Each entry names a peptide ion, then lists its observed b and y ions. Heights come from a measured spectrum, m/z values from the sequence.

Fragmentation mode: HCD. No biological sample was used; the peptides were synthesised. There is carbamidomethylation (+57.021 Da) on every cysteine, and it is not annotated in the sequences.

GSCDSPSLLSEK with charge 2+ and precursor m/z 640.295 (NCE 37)
363.187 ... 100 (y3)
773.440 ... 95 (y7)
476.271 ... 57 (y4)
860.472 ... 51 (y8)
975.499 ... 35 (y9)
147.113 ... 31 (y1)
676.388 ... 24 (y6)
145.061 ... 23 (b2)
589.356 ... 21 (y5)
276.155 ... 18 (y2)
387.224 ... 10 (y7(2+))
305.091 ... 7 (b3)
1135.530 ... 5 (y10)
420.118 ... 4 (b4)
507.150 ... 4 (b5)
430.740 ... 1 (y8(2+))
804.319 ... 1 (b8)

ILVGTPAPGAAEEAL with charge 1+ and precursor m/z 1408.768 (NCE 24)
757.373 ... 100 (y8)
925.463 ... 78 (y10)
1083.532 ... 23 (y12)
1277.674 ... 17 (b14)
1206.636 ... 13 (b13)
877.514 ... 12 (b10)
1182.600 ... 12 (y13)
948.551 ... 10 (b11)
1077.594 ... 9 (b12)
652.403 ... 8 (b7)
1026.510 ... 8 (y11)
484.313 ... 2 (b5)
806.477 ... 2 (b9)
828.410 ... 2 (y9)
749.456 ... 1 (b8)

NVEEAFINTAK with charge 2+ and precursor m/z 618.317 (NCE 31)
1022.515 ... 100 (y9)
214.119 ... 53 (b2)
893.473 ... 43 (y8)
764.430 ... 34 (y7)
433.241 ... 28 (y4)
693.393 ... 26 (y6)
546.325 ... 21 (y5)
343.161 ... 18 (b3)
319.198 ... 8 (y3)
472.204 ... 6 (b4)
147.113 ... 3 (y1)
218.150 ... 3 (y2)
347.200 ... 2 (y6(2+))
543.241 ... 2 (b5)
690.309 ... 1 (b6)

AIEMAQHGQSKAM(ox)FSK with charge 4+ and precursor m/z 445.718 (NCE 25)
527.243 ... 100 (b10(2+))
532.582 ... 81 (y14(3+))
668.327 ... 53 (y12(2+))
489.567 ... 49 (y13(3+))
445.887 ... 44 (y12(3+))
185.128 ... 33 (b2)
568.779 ... 30 (y10(2+))
500.250 ... 16 (y9(2+))
733.848 ... 14 (y13(2+))
570.276 ... 9 (y15(3+))
632.809 ... 9 (y11(2+))
147.113 ... 7 (y1)
243.132 ... 7 (y6(3+))
599.286 ... 7 (y5)
798.369 ... 7 (y14(2+))
314.171 ... 5 (b3)
379.522 ... 5 (y10(3+))
545.254 ... 5 (b15(3+))

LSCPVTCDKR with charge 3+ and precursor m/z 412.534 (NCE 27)
438.224 ... 100 (y7(2+))
875.440 ... 52 (y7)
518.239 ... 41 (y8(2+))
679.319 ... 41 (y5)
303.214 ... 33 (y2)
561.755 ... 30 (y9(2+))
778.388 ... 14 (y6)
340.163 ... 11 (y5(2+))
201.123 ... 10 (b2)
578.271 ... 10 (y4)
389.697 ... 8 (y6(2+))
175.119 ... 7 (y1)
418.241 ... 3 (y3)
458.207 ... 2 (b4)
361.154 ... 1 (b3)

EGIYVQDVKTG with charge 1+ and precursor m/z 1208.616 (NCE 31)
300.155 ... 100 (b3)
805.373 ... 79 (b7)
463.219 ... 75 (b4)
562.287 ... 65 (b5)
305.182 ... 55 (y3)
647.336 ... 51 (y6)
1133.584 ... 49 (b10)
904.441 ... 43 (b8)
519.277 ... 31 (y5)
746.404 ... 30 (y7)
690.346 ... 28 (b6)
404.250 ... 26 (y4)
909.468 ... 22 (y8)
187.071 ... 16 (b2)
1032.536 ... 15 (b9)
1079.573 ... 8 (y10)

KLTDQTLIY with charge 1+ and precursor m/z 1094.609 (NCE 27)
913.535 ... 100 (b8)
800.451 ... 61 (b7)
687.367 ... 17 (b6)
458.261 ... 13 (b4)
586.320 ... 10 (b5)
343.234 ... 4 (b3)
637.356 ... 3 (y5)

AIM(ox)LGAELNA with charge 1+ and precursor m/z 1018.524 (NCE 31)
332.164 ... 100 (b3)
702.349 ... 36 (b7)
502.269 ... 31 (b5)
573.307 ... 29 (b6)
445.248 ... 13 (b4)
185.128 ... 11 (b2)
815.433 ... 10 (b8)
317.182 ... 5 (y3)
204.098 ... 4 (y2)

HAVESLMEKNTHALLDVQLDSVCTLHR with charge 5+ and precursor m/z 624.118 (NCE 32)
597.302 ... 100 (b16(3+))
686.340 ... 91 (y5)
483.570 ... 34 (b13(3+))
526.310 ... 34 (y4)
987.468 ... 32 (y8)
209.103 ... 28 (b2)
872.441 ... 27 (y7)
895.449 ... 27 (b16(2+))
459.891 ... 26 (b12(3+))
673.011 ... 26 (b18(3+))
175.119 ... 22 (y1)
312.178 ... 21 (y2)
637.330 ... 20 (b6)
343.674 ... 19 (y5(2+))
630.324 ... 19 (b17(3+))
425.262 ... 17 (y3)
785.409 ... 17 (y6)
1100.552 ... 16 (y9)
524.246 ... 15 (b5)
521.265 ... 14 (b14(3+))
944.983 ... 14 (b17(2+))
437.214 ... 13 (b4)
724.851 ... 13 (b13(2+))
689.333 ... 12 (b12(2+))
436.724 ... 11 (y7(2+))
781.393 ... 11 (b14(2+))
778.398 ... 9 (y13(2+))
308.172 ... 8 (b3)
494.237 ... 8 (y8(2+))
550.779 ... 8 (y9(2+))
768.371 ... 8 (b7)
837.935 ... 8 (b15(2+))
1009.012 ... 8 (b18(2+))
393.208 ... 7 (y6(2+))
664.343 ... 7 (y11(2+))
721.856 ... 7 (y12(2+))
749.048 ... 7 (b20(3+))
558.959 ... 6 (b15(3+))
614.809 ... 6 (y10(2+))
897.413 ... 5 (b8)
827.418 ... 4 (y21(3+))
1228.610 ... 4 (y10)
778.058 ... 3 (b21(3+))
834.941 ... 3 (y14(2+))
156.593 ... 2 (y2(2+))
263.658 ... 2 (y4(2+))
319.169 ... 2 (b6(2+))
384.689 ... 2 (b7(2+))
570.279 ... 2 (b10(2+))
626.328 ... 2 (y16(3+))
710.705 ... 2 (b19(3+))
870.459 ... 2 (y15(2+))
1240.599 ... 2 (b11)
740.723 ... 1 (y19(3+))
1065.554 ... 1 (b19(2+))

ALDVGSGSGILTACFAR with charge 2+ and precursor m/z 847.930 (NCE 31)
1296.636 ... 100 (y13)
300.155 ... 74 (b3)
838.424 ... 56 (y7)
1152.583 ... 48 (y11)
1008.530 ... 38 (y9)
725.340 ... 36 (y6)
1239.615 ... 36 (y12)
1095.562 ... 26 (y10)
185.128 ... 23 (b2)
624.292 ... 22 (y5)
175.119 ... 14 (y1)
553.255 ... 13 (y4)
1510.732 ... 13 (y15)
951.508 ... 12 (y8)
1395.705 ... 9 (y14)
393.224 ... 6 (y3)
246.156 ... 4 (y2)
399.224 ... 4 (b4)
744.352 ... 3 (b9)
456.245 ... 2 (b5)
543.277 ... 2 (b6)
648.822 ... 2 (y13(2+))
857.436 ... 2 (b10)
687.331 ... 1 (b8)
698.356 ... 1 (y14(2+))

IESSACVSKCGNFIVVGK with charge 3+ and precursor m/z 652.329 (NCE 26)
856.927 ... 100 (y16(2+))
921.448 ... 37 (y17(2+))
243.134 ... 27 (b2)
734.376 ... 9 (y13(2+))
813.411 ... 9 (y15(2+))
204.134 ... 6 (y2)
769.895 ... 6 (y14(2+))
303.203 ... 5 (y3)
604.826 ... 4 (y11(2+))
402.271 ... 3 (y4)
654.361 ... 3 (y12(2+))
993.519 ... 3 (y9)
330.166 ... 2 (b3)
1208.646 ... 2 (y11)
147.113 ... 1 (y1)
515.355 ... 1 (y5)
720.816 ... 1 (b13(2+))
833.488 ... 1 (y8)

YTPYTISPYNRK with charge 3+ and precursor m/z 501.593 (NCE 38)
764.405 ... 100 (y6)
677.373 ... 97 (y5)
978.537 ... 62 (y8)
362.171 ... 52 (b3)
265.118 ... 40 (b2)
877.489 ... 40 (y7)
580.320 ... 32 (y4)
339.190 ... 30 (y5(2+))
1141.600 ... 23 (y9)
382.706 ... 18 (y6(2+))
417.257 ... 17 (y3)
489.772 ... 7 (y8(2+))
571.304 ... 5 (y9(2+))
619.830 ... 5 (y10(2+))
303.214 ... 2 (y2)

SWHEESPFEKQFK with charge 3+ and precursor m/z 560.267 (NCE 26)
703.341 ... 100 (y11(2+))
634.812 ... 28 (y10(2+))
274.119 ... 20 (b2)
462.253 ... 16 (y7(2+))
679.377 ... 15 (y5)
505.769 ... 14 (y8(2+))
756.295 ... 13 (b6)
411.178 ... 12 (b3)
427.177 ... 10 (b7(2+))
550.335 ... 8 (y4)
669.263 ... 8 (b5)
826.446 ... 8 (y6)
570.290 ... 6 (y9(2+))
923.499 ... 6 (y7)
147.113 ... 5 (y1)
540.220 ... 5 (b4)
294.181 ... 4 (y2)
422.240 ... 4 (y3)
766.844 ... 4 (b12(2+))
693.310 ... 3 (b11(2+))
1000.416 ... 3 (b8)
275.671 ... 2 (y4(2+))
340.192 ... 2 (y5(2+))
378.651 ... 2 (b6(2+))
500.712 ... 2 (b8(2+))
1010.531 ... 2 (y8)
1129.458 ... 2 (b9)
1139.573 ... 2 (y9)
565.233 ... 1 (b9(2+))

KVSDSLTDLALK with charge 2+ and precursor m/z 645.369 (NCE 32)
1062.568 ... 100 (y10)
147.113 ... 44 (y1)
260.197 ... 40 (y2)
444.318 ... 40 (y4)
846.420 ... 35 (b8)
1161.636 ... 33 (y11)
331.234 ... 28 (y3)
1030.542 ... 28 (b10)
228.171 ... 23 (b2)
860.509 ... 23 (y8)
660.393 ... 19 (y6)
430.230 ... 16 (b4)
959.504 ... 14 (b9)
975.536 ... 14 (y9)
559.345 ... 12 (y5)
773.477 ... 9 (y7)
1143.626 ... 9 (b11)
315.203 ... 7 (b3)
630.346 ... 7 (b6)
423.714 ... 5 (b8(2+))
480.256 ... 5 (b9(2+))
517.262 ... 2 (b5)
731.393 ... 2 (b7)